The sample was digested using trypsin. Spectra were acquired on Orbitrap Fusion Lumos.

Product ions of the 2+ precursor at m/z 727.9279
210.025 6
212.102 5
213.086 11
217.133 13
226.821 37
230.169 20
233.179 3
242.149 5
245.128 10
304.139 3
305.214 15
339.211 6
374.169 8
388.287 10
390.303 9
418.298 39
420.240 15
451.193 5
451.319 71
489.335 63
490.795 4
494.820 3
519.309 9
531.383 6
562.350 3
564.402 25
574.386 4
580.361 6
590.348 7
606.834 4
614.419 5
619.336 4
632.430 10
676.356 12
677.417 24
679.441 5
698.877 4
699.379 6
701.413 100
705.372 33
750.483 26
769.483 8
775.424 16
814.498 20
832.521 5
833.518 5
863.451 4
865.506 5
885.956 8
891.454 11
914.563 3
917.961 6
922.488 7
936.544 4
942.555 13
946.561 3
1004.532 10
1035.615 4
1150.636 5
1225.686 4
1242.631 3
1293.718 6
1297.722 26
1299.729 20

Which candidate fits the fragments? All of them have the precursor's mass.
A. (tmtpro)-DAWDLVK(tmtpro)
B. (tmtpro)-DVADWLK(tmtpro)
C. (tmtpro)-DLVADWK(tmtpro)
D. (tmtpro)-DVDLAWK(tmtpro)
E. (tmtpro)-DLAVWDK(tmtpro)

B, that is, (tmtpro)-DVADWLK(tmtpro).

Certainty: very strong
Ion assignments:
- 451.319: y1
- 705.372: b4
- 750.483: y3
- 564.402: y2
- 420.240: b1
- 305.214: intact tag
- 891.454: b5
- 1004.532: b6
- 519.309: b2
- 590.348: b3
- 865.506: y4
- 863.451: a5
- 936.544: y5
- 1035.615: y6
- 562.350: a3